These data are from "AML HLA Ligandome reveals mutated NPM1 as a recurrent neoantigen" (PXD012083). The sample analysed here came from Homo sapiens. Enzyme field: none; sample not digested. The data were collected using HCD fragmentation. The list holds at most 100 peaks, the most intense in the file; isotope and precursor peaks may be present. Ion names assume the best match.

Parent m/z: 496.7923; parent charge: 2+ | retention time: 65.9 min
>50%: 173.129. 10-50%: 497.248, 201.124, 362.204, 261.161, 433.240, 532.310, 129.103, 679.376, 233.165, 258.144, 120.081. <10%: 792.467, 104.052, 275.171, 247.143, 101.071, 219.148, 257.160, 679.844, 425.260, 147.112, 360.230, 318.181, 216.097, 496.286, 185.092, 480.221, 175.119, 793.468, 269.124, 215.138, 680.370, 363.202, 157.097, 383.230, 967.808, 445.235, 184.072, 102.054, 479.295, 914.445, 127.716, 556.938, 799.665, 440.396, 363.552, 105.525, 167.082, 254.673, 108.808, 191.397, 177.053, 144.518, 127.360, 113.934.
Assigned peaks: 147.112 y1, 275.171 y2, 362.204 y3, 433.240 y4, 532.310 y5, 679.376 y6, 792.467 y7, 201.124 b2, 129.103 y1-H2O, 257.160 y2-H2O, 258.144 y2-NH3, 173.129 a2, 216.097 internal SQ, 219.148 internal FV-CO, 233.165 internal IF-CO, 247.143 internal FV, 261.161 internal IF, 318.181 internal FVA, 360.230 internal VIF, 101.071 imm(Q), 120.081 imm(F), 793.468 y7+i
ID: TVIFVASQK
Confidence in the match: high, 99%
Mods: none; Elemental formula: C46H77N11O13; Calculated monoisotopic mass: 991.5702 Da; Share of listed intensity explained: 69%; Backbone bonds with an ion: 7 of 8; Protein: Integrator complex subunit 7 (INTS7, Q9NVH2); Position in protein: 495-503; Residues the ladder does not order: T1-V2